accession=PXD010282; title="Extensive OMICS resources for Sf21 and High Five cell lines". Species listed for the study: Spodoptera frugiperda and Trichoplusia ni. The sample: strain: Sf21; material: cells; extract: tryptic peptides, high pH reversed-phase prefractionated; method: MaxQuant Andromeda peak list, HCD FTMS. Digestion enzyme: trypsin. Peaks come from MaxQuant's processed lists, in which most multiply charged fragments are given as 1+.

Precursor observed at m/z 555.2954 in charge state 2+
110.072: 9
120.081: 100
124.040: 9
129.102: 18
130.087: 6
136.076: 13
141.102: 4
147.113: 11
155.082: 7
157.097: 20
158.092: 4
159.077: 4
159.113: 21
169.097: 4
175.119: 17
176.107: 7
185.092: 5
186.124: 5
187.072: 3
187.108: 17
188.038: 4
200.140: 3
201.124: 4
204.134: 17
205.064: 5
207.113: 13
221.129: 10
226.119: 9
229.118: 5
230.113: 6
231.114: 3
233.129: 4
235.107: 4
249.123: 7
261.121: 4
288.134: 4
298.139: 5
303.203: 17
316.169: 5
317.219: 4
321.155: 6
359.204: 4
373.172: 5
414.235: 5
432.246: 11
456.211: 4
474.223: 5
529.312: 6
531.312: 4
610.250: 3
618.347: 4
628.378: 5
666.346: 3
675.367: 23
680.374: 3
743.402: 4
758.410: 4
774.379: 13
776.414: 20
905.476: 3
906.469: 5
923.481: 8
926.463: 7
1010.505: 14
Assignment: VSFTGSVEVGK
Confidence in the match: 0.99
Calculated mass: 1108.5764 Da; Precursor error: -0.2 ppm; Bonds covered: 9 of 10; Order taken from the database: V1-S2
Ion assignments: 147.113 = y1, 204.134 = y2, 303.203 = y3, 432.246 = y4, 531.312 = y5, 618.347 = y6, 675.367 = y7, 776.414 = y8, 923.481 = y9, 187.108 = b2, 129.102 = y1-H2O, 130.087 = y1-NH3, 186.124 = y2-H2O, 414.235 = y4-H2O, 758.410 = y8-H2O, 905.476 = y9-H2O, 169.097 = b2-H2O, 316.169 = b3-H2O, 159.113 = a2, 157.097 = VG internal, 159.077 = TG internal, 201.124 = VE-CO internal, 207.113 = SF-CO internal, 221.129 = FT-CO internal, 229.118 = VE internal, 231.114 = FT-H2O internal, 235.107 = SF internal, 249.123 = FT internal, 373.172 = GSVE internal, 120.081 = imm. F